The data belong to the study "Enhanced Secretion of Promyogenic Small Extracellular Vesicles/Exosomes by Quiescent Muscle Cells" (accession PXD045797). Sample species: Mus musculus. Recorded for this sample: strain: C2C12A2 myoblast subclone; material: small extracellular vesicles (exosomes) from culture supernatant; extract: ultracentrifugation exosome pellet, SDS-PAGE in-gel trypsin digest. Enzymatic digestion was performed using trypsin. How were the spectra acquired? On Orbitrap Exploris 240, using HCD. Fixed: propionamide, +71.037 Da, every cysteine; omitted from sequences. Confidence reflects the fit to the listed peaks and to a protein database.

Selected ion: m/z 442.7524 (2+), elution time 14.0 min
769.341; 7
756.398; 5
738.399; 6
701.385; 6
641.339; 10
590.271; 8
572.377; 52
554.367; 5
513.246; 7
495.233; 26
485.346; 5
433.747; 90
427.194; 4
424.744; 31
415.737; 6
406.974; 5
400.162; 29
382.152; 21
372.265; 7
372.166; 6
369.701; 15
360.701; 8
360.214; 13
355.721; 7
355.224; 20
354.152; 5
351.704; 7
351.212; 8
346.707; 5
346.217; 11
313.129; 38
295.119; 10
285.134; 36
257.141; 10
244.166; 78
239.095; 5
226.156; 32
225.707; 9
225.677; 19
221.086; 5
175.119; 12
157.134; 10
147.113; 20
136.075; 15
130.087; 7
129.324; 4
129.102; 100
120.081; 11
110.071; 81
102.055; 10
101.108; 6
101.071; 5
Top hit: (+27.99)-FHSLKPK 0.80 or another sequence or form 0.20
Measured neutral mass: 883.490 Da
Matched peaks:
129.102 → y1-H2O
433.747 → precursor-H2O^2
110.071 → H immonium
244.166 → y2
572.377 → y5
313.129 → b2
285.134 → a2
226.156 → y2-H2O
400.162 → b3
495.233 → b4-H2O
382.152 → b3-H2O
147.113 → y1
355.224 → y6^2
369.701 → b6^2
120.081 → F immonium
346.217 → y6-H2O^2
295.119 → b2-H2O
641.339 → b5
130.087 → y1-NH3
372.265 → y3
513.246 → b4
372.166 → a3
738.399 → b6
101.108 → K immonium
346.707 → y6-NH3^2
554.367 → y5-H2O
485.346 → y4